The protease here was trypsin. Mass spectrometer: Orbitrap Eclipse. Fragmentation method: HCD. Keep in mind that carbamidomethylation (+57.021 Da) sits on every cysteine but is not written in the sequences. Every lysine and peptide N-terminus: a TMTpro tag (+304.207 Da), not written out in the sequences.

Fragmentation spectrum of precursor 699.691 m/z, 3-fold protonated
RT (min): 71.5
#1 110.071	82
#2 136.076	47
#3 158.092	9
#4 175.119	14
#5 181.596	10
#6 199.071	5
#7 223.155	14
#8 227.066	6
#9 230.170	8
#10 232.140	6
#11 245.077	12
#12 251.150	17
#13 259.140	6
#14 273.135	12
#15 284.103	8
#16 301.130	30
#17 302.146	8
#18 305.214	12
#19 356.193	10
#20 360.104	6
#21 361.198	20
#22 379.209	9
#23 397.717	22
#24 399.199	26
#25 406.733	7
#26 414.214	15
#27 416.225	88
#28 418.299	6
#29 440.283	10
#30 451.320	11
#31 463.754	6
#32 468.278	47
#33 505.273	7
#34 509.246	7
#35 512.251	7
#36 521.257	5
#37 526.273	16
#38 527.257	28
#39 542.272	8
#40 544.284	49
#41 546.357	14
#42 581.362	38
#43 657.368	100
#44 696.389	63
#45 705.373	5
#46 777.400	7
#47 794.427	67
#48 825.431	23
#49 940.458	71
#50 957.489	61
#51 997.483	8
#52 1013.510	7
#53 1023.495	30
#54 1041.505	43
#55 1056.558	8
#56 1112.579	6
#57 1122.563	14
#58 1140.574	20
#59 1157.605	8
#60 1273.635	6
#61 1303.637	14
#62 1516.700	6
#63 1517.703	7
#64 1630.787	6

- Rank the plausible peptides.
  * YLDEDTVYHLQPSGR - very high, 99%

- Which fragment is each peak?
  y6 at 657.368 | y4 at 416.225 | imm(H) at 110.071 | b5 at 940.458 | y7 at 794.427 | b3 at 696.389 | y8 at 957.489 | y5 at 544.284 | imm(Y) at 136.076 | b1 at 468.278 | b6 at 1041.505 | b2 at 581.362 | b6-18 at 1023.495 | internal YH at 301.130 | y5-17 at 527.257 | y4-17 at 399.199 | b4 at 825.431 | y7^2 at 397.717 | b7 at 1140.574 | internal HL at 251.150 | y5-18 at 526.273 | internal YHL at 414.214 | y1 at 175.119 | b8 at 1303.637 | b7-18 at 1122.563 | internal HL-28 at 223.155 | internal DE at 245.077 | internal YH-28 at 273.135 | tag ion at 305.214 | a1 at 440.283 | internal HLQ at 379.209 | y1-17 at 158.092 | y9 at 1056.558 | y3-17 at 302.146 | y10 at 1157.605 | internal YHLQ at 542.272 | b10^2 at 777.400 | a6 at 1013.510 | y13 M+1 at 1517.703 | internal DED at 360.104 | y13 at 1516.700 | a7 at 1112.579 | internal DE-18 at 227.066 | y2 at 232.140

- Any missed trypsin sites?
  Zero.

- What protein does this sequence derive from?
  S-adenosylmethionine synthase isoform type-1 (Mat1a, Q91X83), residues 236 to 250.

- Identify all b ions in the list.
  b1, b2, b3, b4, b5, b6, b7, b8 and b10.

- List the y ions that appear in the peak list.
  y1, y2, y4, y5, y6, y7, y8, y9, y10 and y13.